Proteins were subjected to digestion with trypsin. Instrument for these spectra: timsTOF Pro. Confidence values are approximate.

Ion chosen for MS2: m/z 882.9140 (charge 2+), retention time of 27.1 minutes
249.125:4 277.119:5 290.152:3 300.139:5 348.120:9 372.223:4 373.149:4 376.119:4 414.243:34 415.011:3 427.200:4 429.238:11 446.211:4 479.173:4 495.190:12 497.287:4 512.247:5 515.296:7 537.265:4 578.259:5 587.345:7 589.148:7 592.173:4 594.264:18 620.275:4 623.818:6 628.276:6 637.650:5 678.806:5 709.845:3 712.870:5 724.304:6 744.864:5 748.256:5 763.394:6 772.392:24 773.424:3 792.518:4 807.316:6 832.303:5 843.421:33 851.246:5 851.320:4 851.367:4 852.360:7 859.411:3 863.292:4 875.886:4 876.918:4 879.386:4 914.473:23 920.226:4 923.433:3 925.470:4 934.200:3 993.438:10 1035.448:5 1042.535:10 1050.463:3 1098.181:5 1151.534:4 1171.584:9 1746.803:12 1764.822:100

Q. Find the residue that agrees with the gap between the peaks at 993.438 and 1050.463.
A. The residue matching the gap of 57.025 is glycine (G), residue mass 57.021.

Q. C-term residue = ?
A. R, that is, arginine.

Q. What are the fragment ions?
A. {"y4": 414.243, "y5 +T": 515.296, "y8 +GEA": 772.392, "y9 +A": 843.421, "y10 +A": 914.473, "y11 +Q": 1042.535, "y12 +E": 1171.584, "y15²⁺ +AM[+15.9949]V": 744.864, "b2 +FE": 277.119, "b4 +AM[+15.9949]": 495.190, "b5 +V": 594.264, "b7 +EQ": 851.367, "b9 +AA": 993.438, "b10 +G": 1050.463, "y5-H2O": 497.287, "a2": 249.125, "prec": 1764.822}

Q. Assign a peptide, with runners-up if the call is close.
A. FEAM[+15.9949]VEQAAGEATPAAR 0.99

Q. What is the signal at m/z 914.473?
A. The ion observed at m/z 914.473 is y10. It represents the last 10 residues (AAGEATPAAR), charge 1+.

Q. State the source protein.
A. TetR-family transcriptional regulator (CCNA_03296, A0A0H3CCR9), residues 78 to 94.

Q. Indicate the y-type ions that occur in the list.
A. y4, y5, y8, y9, y10, y11, y12 and y15.

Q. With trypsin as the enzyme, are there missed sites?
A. No.